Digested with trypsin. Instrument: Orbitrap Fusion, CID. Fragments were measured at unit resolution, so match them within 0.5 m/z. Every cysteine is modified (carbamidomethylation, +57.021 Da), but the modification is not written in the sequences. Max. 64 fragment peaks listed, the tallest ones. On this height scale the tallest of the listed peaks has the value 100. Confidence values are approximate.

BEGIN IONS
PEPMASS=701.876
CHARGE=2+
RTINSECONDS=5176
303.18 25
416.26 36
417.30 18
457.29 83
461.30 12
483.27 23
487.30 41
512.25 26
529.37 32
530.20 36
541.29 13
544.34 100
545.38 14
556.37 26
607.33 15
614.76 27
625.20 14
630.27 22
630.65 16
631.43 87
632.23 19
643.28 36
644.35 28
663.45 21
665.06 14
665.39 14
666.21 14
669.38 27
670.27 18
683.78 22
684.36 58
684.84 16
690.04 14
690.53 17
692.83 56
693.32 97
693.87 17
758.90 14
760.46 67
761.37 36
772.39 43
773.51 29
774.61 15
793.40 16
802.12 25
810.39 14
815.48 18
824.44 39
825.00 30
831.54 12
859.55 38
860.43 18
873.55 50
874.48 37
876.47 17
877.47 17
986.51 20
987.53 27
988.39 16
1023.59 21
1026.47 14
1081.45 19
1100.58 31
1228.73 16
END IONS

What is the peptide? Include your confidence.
{"SSLELLESGALQR": "secure, 99%"}

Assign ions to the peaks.
y2 303.18
y3 416.26
y4 487.30
y5 544.34
y6 631.43
y7 760.46
y8 873.55
y9 986.51
y11 1228.73
b5 530.20
b6 643.28
b7 772.39
b8 859.55
b10 987.53
b11 1100.58
b5-18 512.25
p-18^2+ 692.83
y5 13C 545.38
y6 13C 632.23
y7 13C 761.37
b8 13C 860.43
b10 13C 988.39

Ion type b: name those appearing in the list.
b5, b6, b7, b8, b10 and b11.